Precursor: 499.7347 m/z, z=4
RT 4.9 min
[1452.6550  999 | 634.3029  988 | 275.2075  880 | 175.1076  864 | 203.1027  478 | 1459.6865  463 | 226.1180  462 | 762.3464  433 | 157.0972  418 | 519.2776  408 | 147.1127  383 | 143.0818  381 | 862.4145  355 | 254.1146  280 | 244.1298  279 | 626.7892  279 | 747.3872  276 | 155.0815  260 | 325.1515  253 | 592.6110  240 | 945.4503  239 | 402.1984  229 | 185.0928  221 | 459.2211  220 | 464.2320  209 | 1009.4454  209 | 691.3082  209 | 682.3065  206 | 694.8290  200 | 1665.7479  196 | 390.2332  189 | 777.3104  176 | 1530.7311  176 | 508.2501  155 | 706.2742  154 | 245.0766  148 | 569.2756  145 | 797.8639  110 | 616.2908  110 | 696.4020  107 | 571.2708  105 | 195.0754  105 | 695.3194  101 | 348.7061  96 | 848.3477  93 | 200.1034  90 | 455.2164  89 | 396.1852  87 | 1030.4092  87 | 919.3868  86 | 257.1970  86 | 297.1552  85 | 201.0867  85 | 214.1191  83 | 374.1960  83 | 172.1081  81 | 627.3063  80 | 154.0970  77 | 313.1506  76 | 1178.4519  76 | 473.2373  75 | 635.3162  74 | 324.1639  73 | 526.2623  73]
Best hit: TTQAAAAEDKM(ox)DIDEDKK
How sure: 99%
Other candidates: -
Chemical formula: C80H134N22O35S
Theoretical neutral mass: 1994.9103 Da
Mass error: -0.3 ppm
Matched intensity: 70%
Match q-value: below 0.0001
Protein: 26S proteasome regulatory subunit RPN2 (SMACR_08623, A0A8S8ZDR2)
Protein positions: 943-960
Species: Sordaria macrospora
Stretches of unproven order: none
Fragment annotation: 147.11 y1 +K; 275.21 y2 +K; 390.23 y3 +D; 519.28 y4 +E; 634.30 y5 +D; 747.39 y6 +I; 374.20 y6^2; 862.41 y7 +D; 1009.45 y8 +M(ox); 569.28 y9^2 +K; 626.79 y10^2 +D; 691.31 y11^2 +E; 1452.66 y12 +A; 762.35 y13^2 +A; 797.86 y14^2 +A; 1665.75 y15 +A; 203.10 b2 +TT; 402.20 b4 +QA; 473.24 b5 +A; 257.20 y2-H2O; 616.29 y5-H2O; 945.45 y8-CH4SO; 682.31 y11-H2O^2; 1459.69 y13-CH4SO; 1530.73 y14-CH4SO; 185.09 b2-H2O; 313.15 b3-H2O; 526.26 b6-H2O; 175.11 a2; 143.08 int AA; 172.11 int QA-CO; 200.10 int QA; 201.09 int AE; 214.12 int AAA; 244.13 int DK; 245.08 int ED

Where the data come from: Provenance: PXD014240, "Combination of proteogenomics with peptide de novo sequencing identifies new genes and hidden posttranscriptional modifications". The material is from Sordaria macrospora. Cleaved with trypsin.